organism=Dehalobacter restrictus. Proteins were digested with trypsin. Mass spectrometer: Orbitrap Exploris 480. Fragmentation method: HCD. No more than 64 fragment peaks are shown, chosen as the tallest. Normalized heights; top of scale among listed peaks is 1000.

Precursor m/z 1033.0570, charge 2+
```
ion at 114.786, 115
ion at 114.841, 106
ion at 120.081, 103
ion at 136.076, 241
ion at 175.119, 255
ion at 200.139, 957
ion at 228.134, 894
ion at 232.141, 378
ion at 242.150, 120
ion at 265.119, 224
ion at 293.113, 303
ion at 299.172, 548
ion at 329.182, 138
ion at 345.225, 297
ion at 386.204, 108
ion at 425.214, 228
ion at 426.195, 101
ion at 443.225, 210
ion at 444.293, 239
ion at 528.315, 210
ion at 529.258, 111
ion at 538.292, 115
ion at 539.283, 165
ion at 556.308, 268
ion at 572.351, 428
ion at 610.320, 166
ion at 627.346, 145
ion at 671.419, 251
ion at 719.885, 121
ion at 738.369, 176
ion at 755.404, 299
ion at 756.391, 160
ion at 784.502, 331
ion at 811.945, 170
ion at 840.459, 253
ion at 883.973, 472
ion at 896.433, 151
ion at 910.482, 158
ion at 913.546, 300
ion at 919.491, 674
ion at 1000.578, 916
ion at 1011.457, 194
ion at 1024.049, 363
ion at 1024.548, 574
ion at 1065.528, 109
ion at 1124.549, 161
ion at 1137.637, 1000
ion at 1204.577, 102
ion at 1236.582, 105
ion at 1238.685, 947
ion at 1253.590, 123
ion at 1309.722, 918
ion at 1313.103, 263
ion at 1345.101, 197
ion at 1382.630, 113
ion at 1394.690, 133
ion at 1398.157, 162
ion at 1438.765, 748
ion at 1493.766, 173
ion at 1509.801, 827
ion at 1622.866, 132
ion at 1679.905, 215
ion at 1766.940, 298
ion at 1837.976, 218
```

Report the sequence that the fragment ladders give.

With m/z 1033.0570 and charge 2+, the precursor has a neutral mass of 2064.099 Da.

The y-ion series, read from the C-terminus, with a start of 19.018 (water plus a proton):
y1 175.119: +156.101 = R
y2 232.141: +57.022 = G
y3 345.225: +113.084 = L/I
y4 444.293: +99.068 = V
y5 572.351: +128.058 = Q
y6 671.419: +99.068 = V
y7 784.502: +113.083 = L/I
y8 913.546: +129.044 = E
y9 1000.578: +87.032 = S
y10 1137.637: +137.059 = H
y11 1238.685: +101.048 = T
y12 1309.722: +71.037 = A
y13 1438.765: +129.043 = E
y14 1509.801: +71.036 = A
y16 1679.905: +170.104 = maybe A + V, or G + L/I; order not shown
y17 1766.940: +87.035 = S
y18 1837.976: +71.036 = A
Difference between MH+ and the last y ion: 227.13 = maybe A + R, or L/I + N, or Q + V; order not shown

Start at 1.007 (a proton) and follow the b series from the N-terminus:
b2 228.134: +227.127 = maybe A + R, or L/I + N, or Q + V; order not shown
b3 299.172: +71.038 = A
b4 386.204: +87.032 = S
b5 443.225: +57.021 = G
b6 556.308: +113.083 = L/I
b7 627.346: +71.038 = A
b8 756.391: +129.045 = E
b? 1065.528: +309.137 = a gap of unknown composition
b? 1394.690: +329.162 = a gap of unknown composition
b? 1493.766: +99.076 = V

Together the steps give {227.127}ASGLAEATHSELVQVLGR, with each open stretch written as its mass. Mass does not tell L from I, so L stands for either.

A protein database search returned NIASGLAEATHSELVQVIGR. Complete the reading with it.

- NI: calculated 227.127, observed 227.127
The whole peptide comes to 2064.096 Da, against 2064.099 measured.

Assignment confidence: almost certain
Peak labels:
y1: 175.119
y2: 232.141
y3: 345.225
y4: 444.293
y5: 572.351
y6: 671.419
y7: 784.502
y8: 913.546
y9: 1000.578
y10: 1137.637
y11: 1238.685
y12: 1309.722
y13: 1438.765
y13^2: 719.885
y14: 1509.801
y14^2: 755.404
y15^2: 811.945
y16: 1679.905
y16^2: 840.459
y17: 1766.940
y17^2: 883.973
y18: 1837.976
y18^2: 919.491
b2: 228.134
b3: 299.172
b4: 386.204
b5: 443.225
b6: 556.308
b7: 627.346
b8: 756.391
b11: 1065.528
b14: 1394.690
b15: 1493.766
y18-H2O^2: 910.482
b5-H2O: 425.214
b5-NH3: 426.195
b6-H2O: 538.292
b6-NH3: 539.283
b7-NH3: 610.320
a2: 200.139
a6: 528.315
prec-H2O^2: 1024.049
prec-NH3^2: 1024.548
int(GLA): 242.150
int(IASG): 329.182
Likely interfering peptide: YEFDEEELDSAAEDLYK [z=2] - b2 293.113, y6 738.369, y8 896.433, y9 1011.457, y10 1124.549, y11 1253.590, y12 1382.630